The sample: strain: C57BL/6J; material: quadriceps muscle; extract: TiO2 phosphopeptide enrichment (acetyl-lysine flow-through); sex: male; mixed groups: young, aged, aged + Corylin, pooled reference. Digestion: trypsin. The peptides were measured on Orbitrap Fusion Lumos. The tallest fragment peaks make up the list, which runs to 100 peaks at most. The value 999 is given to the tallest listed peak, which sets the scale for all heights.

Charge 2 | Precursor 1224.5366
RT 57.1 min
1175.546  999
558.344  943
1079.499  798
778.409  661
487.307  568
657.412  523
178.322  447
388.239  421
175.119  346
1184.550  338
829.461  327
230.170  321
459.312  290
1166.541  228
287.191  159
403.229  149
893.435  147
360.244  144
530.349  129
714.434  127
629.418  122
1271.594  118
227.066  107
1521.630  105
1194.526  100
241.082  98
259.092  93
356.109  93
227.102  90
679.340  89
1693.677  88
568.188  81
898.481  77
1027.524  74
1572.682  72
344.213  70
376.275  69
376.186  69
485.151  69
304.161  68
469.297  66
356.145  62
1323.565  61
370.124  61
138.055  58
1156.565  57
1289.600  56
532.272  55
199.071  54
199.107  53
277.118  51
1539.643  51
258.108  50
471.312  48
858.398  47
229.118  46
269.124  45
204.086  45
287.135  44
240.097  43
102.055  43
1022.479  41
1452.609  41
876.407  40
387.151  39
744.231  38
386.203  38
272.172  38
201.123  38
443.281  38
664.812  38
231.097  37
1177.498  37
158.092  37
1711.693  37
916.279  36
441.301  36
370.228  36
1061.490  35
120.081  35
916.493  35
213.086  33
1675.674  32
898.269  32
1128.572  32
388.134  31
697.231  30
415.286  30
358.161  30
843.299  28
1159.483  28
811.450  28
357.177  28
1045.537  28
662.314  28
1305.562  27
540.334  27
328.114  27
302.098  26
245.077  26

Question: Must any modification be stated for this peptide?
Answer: Yes, as follows: a TMT 6/10/11-plex tag on the N-terminus and phosphorylation on S8.

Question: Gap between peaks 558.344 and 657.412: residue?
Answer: Measured gap 99.068 versus residue mass 99.068: a match to valine (V).

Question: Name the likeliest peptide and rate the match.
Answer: [+229.1629]-GTVAVGDS[+79.9663]EEDGEDVFEVER
Assignment confidence: very high

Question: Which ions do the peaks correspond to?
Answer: [(175.12, "y(1)"), (304.16, "y(2)"), (403.23, "y(3)"), (532.27, "y(4)"), (679.34, "y(5)"), (778.41, "y(6)"), (893.44, "y(7)"), (1022.48, "y(8)"), (1079.50, "y(9)"), (1194.53, "y(10)"), (1323.57, "y(11)"), (1452.61, "y(12)"), (287.19, "b(1)"), (388.24, "b(2)"), (487.31, "b(3)"), (558.34, "b(4)"), (657.41, "b(5)"), (714.43, "b(6)"), (829.46, "b(7)"), (158.09, "y(1)-NH3"), (287.14, "y(2)-NH3"), (386.20, "y(3)-NH3"), (662.31, "y(5)-NH3"), (876.41, "y(7)-NH3"), (1061.49, "y(9)-H2O"), (1177.50, "y(10)-NH3"), (1305.56, "y(11)-H2O"), (1521.63, "y(13)-H3PO4"), (1693.68, "y(15)-H3PO4"), (370.23, "b(2)-H2O"), (469.30, "b(3)-H2O"), (540.33, "b(4)-H2O"), (811.45, "b(7)-H2O"), (898.48, "b(8)-H3PO4"), (1027.52, "b(9)-H3PO4"), (1156.57, "b(10)-H3PO4"), (1271.59, "b(11)-H3PO4"), (1572.68, "b(14)-H3PO4"), (360.24, "a(2)"), (459.31, "a(3)"), (530.35, "a(4)"), (629.42, "a(5)"), (1175.55, "parent-H3PO4++"), (201.12, "internal TV"), (227.07, "internal ED-H2O"), (229.12, "internal EV"), (231.10, "internal EE-CO"), (241.08, "internal EE-H2O"), (245.08, "internal ED"), (259.09, "internal EE"), (277.12, "internal FE"), (302.10, "internal EDG"), (358.16, "internal EVE"), (376.19, "internal VFE"), (102.06, "Imm-E"), (120.08, "Imm-F"), (230.17, "whole tag")]

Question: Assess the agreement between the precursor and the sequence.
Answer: Theory gives m/z 1224.5363; the error is then +0.3 ppm.

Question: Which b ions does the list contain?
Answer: b1, b2, b3, b4, b5, b6 and b7.